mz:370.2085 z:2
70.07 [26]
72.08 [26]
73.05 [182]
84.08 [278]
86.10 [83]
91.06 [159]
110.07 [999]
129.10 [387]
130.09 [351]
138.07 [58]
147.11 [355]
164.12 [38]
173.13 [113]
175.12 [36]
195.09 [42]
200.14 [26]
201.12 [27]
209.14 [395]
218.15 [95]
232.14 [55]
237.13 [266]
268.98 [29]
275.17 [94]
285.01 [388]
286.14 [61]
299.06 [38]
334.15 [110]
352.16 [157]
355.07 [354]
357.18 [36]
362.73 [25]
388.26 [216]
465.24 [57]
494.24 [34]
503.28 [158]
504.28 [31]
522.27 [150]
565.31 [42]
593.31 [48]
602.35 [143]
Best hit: HVDLGAK (99%)
Mods: none | Monoisotopic mass: 738.4024 Da | Bonds covered: 6 of 6 | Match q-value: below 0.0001 | Order not fixed by the main ion series: none
Marked peaks: 72.08 is Imm-V | 84.08 is Imm-K-NH3 | 86.10 is Imm-L/I | 110.07 is Imm-H | 129.10 is y1-H2O | 130.09 is y1-NH3 | 147.11 is y1 | 200.14 is y2-H2O | 201.12 is y2-NH3 | 209.14 is a2 | 218.15 is y2 | 237.13 is b2 | 275.17 is y3 | 286.14 is internal DLG | 334.15 is b3-H2O | 352.16 is b3 | 357.18 is internal DLGA | 388.26 is y4 | 465.24 is b4 | 503.28 is y5 | 522.27 is b5 | 565.31 is a6 | 593.31 is b6 | 602.35 is y6

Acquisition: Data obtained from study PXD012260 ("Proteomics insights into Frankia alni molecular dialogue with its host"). The sample under study is from Frankia alni ACN14a. The sample: strain: ACN14a. The digesting enzyme was trypsin. The mass spectrometer used for acquisition was Q Exactive.